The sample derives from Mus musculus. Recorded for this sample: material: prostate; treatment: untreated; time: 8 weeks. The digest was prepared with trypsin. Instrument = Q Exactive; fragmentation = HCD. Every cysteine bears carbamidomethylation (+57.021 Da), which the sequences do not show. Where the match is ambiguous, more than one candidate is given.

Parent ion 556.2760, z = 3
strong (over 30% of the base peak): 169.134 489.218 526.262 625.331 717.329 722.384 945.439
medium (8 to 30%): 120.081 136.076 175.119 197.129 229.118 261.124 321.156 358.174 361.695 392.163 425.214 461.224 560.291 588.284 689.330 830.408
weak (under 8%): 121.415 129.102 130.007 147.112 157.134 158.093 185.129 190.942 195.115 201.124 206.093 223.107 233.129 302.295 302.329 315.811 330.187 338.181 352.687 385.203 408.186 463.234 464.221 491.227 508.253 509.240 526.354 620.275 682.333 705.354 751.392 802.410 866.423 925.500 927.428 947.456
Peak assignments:
  175.119 y1 +R
  338.181 y2 +Y
  425.214 y3 +S
  526.262 y4 +T
  625.331 y5 +V
  722.384 y6 +P
  361.695 y6^2+
  195.115 b2 +PP
  358.174 b3 +Y
  489.218 b4 +M
  588.284 b5 +V
  717.329 b6 +E
  830.408 b7 +L
  945.439 b8 +D
  158.093 y1-NH3
  321.156 y2-NH3
  408.186 y3-NH3
  508.253 y4-H2O
  509.240 y4-NH3
  705.354 y6-NH3
  352.687 y6-H2O^2+
  927.428 b8-H2O
  461.224 a4
  560.291 a5
  689.330 a6
  169.134 int PV-CO
  197.129 int PV
  201.124 int VT
  229.118 int VE
  233.129 int PY-CO
  261.124 int PY
  392.163 int PYM
  620.275 int PYMVE
  136.076 imm Y
Call: PPYMVELDPVTSYR (confidence 0.99)
PTMs: none; Formula: C76H115N17O23S; Monoisotopic mass: 1665.8072 Da; Matched intensity: 88%; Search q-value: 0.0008; Organism: Mus musculus; Observed mass: 1665.806 Da; Cleavage: one end was not made by the enzyme; Stretches of unproven order: none